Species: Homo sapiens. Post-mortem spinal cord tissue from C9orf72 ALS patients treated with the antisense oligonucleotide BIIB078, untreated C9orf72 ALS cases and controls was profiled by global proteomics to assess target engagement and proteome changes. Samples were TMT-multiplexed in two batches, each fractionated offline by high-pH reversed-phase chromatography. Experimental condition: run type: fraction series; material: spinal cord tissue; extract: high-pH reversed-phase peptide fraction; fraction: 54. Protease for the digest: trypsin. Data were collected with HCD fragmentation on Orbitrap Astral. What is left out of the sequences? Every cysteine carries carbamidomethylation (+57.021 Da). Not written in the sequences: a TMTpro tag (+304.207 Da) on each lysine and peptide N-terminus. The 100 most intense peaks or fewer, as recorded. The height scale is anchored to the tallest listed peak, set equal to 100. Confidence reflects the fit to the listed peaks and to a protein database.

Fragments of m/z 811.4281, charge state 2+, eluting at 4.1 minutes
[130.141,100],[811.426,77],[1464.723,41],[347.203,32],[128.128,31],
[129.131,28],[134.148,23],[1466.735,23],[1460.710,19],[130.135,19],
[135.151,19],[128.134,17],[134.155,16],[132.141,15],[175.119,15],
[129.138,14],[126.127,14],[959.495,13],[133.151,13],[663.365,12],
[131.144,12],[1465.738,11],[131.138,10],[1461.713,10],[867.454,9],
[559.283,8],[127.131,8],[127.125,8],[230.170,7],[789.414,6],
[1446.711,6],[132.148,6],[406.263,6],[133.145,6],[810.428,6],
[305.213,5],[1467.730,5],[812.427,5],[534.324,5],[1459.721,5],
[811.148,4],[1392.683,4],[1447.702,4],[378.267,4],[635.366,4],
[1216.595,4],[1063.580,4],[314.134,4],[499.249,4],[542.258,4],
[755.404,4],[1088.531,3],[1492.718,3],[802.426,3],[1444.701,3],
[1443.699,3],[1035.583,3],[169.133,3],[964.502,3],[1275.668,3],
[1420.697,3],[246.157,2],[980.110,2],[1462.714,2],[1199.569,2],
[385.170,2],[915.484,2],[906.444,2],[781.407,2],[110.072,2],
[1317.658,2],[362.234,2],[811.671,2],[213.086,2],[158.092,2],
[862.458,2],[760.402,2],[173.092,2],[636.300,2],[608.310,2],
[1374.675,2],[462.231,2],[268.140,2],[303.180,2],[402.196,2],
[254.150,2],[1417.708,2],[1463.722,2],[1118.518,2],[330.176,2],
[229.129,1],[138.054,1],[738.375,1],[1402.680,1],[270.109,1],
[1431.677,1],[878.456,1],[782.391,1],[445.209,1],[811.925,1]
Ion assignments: 126.127 [tag reporter], 127.125 [tag reporter], 127.131 [tag reporter], 128.128 [tag reporter], 128.134 [tag reporter], 129.131 [tag reporter], 129.138 [tag reporter], 130.135 [tag reporter], 130.141 [tag reporter], 131.138 [tag reporter], 131.144 [tag reporter], 132.141 [tag reporter], 132.148 [tag reporter], 133.145 [tag reporter], 133.151 [tag reporter], 134.148 [tag reporter], 134.155 [tag reporter], 135.151 [tag reporter], 158.092 [y1-NH3], 173.092 [int(TA)], 175.119 [y1], 213.086 [int(PD)], 229.129 [y2-NH3], 246.157 [y2], 254.150 [int(GPV)], 305.213 [tag ion], 314.134 [int(PDT)], 330.176 [y3-NH3], 347.203 [y3], 378.267 [a1], 385.170 [int(PDTA)], 406.263 [b1], 445.209 [y4-NH3], 462.231 [y4], 534.324 [b2], 542.258 [y5-NH3], 559.283 [y5], 635.366 [a3], 663.365 [b3], 738.375 [y7-NH3], 755.404 [y7], 802.426 [p-H2O 2+], 811.426 [p 2+], 811.925 [p 2+ M+1], 867.454 [b5], 959.495 [y9], 964.502 [b6], 1035.583 [a7], 1063.580 [b7], 1088.531 [y10], 1199.569 [y11-NH3], 1216.595 [y11], 1275.668 [b9]
Assignment: TQEFGPVPDTAR (0.99)
Modified residues: only the fixed ones
Theoretical neutral mass: 1620.8432 Da
Mass error: -1.0 ppm
Share of listed intensity explained: 73%
Protein: Aconitate hydratase, mitochondrial (ACO2, Q99798)
Protein's organism: Homo sapiens
Order not shown by the fragments: F4-G5